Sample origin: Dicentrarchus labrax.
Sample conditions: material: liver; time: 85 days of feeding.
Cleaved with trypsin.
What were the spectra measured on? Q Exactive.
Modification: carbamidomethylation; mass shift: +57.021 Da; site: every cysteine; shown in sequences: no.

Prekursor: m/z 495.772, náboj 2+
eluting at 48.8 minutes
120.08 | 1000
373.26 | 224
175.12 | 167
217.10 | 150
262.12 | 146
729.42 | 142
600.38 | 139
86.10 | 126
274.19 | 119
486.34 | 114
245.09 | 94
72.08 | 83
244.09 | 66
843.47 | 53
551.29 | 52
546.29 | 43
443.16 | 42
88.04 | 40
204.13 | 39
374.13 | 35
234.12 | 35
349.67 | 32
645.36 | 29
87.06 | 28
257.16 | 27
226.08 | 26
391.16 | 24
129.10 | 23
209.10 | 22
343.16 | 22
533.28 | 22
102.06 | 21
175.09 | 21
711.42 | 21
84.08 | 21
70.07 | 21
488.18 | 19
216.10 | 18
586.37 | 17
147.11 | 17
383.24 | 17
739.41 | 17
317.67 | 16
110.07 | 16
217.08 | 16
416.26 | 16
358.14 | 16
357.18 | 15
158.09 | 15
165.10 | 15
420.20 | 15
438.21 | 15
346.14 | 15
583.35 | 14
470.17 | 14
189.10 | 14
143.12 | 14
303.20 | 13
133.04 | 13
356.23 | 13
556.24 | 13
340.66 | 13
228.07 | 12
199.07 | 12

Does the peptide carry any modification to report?
No modification to report.

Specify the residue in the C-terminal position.
Arginine (R)

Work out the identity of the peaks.
* 72.08 = imm(V)
* 86.10 = imm(L/I)
* 87.06 = imm(N)
* 102.06 = imm(E)
* 120.08 = imm(F)
* 158.09 = y_1-NH3
* 175.12 = y_1
* 216.10 = internal NE-CO
* 226.08 = internal NE-H2O
* 234.12 = a_2
* 244.09 = internal NE
* 245.09 = b_2-NH3
* 257.16 = y_2-NH3
* 262.12 = b_2
* 274.19 = y_2
* 356.23 = y_3-NH3
* 357.18 = internal ENI
* 358.14 = internal NEN
* 373.26 = y_3
* 374.13 = b_3-NH3
* 391.16 = b_3
* 486.34 = y_4
* 488.18 = b_4-NH3
* 583.35 = y_5-NH3
* 600.38 = y_5
* 711.42 = y_6-H2O
* 729.42 = y_6
* 843.47 = y_7

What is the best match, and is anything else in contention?
  FNENIVVR (0.99)
Another precursor seems to contribute: AHGATIM[Oxidation]AAVGDAVGK/3 at m/z 495.59, with y_1 147.11, y_2 204.13, b_2 209.10, y_3 303.20, b_5 438.21, y_6 546.29, b_6 551.29, y_7 645.36